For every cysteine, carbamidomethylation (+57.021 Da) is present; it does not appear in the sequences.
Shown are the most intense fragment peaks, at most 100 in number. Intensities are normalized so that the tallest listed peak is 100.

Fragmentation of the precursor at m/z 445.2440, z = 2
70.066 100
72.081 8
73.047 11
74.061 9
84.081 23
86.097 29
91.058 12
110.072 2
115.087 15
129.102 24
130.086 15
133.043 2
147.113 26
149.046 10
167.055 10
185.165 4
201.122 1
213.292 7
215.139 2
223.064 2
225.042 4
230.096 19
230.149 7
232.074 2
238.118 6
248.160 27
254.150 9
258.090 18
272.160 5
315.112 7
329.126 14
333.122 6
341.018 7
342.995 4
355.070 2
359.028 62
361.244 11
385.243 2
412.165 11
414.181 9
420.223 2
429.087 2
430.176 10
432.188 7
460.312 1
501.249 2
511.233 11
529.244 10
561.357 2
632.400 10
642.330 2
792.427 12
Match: PCATVITK 0.99
Modified residues: only the fixed ones
Chemical formula: C38H68N10O12S
Precursor error: -0.5 ppm
Explained intensity: 72%
Backbone bonds with an ion: 7 of 7
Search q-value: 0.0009
Measured neutral mass: 888.473 Da
Residues the ladder does not order: none
Peak identities:
immonium P	70.066
immonium V	72.081
immonium T	74.061
immonium K-NH3	84.081
immonium L/I	86.097
y1-H2O	129.102
y1-NH3	130.086
immonium C(cam)	133.043
y1	147.113
int. TV	201.122
int. IT	215.139
a2	230.096
y2-H2O	230.149
int. CA	232.074
y2	248.160
int. ATV-H2O	254.150
b2	258.090
int. ATV	272.160
int. CAT-H2O	315.112
b3	329.126
int. CAT	333.122
y3	361.244
int. ATVI	385.243
b4-H2O	412.165
b4	430.176
int. CATV	432.188
y4	460.312
a5	501.249
b5-H2O	511.233
b5	529.244
y5	561.357
y6	632.400
b6	642.330
y7	792.427

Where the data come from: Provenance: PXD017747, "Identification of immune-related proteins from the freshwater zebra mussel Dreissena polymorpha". The sample material stems from Dreissena polymorpha. The digest was prepared with trypsin. Acquisition instrument: Q Exactive HF.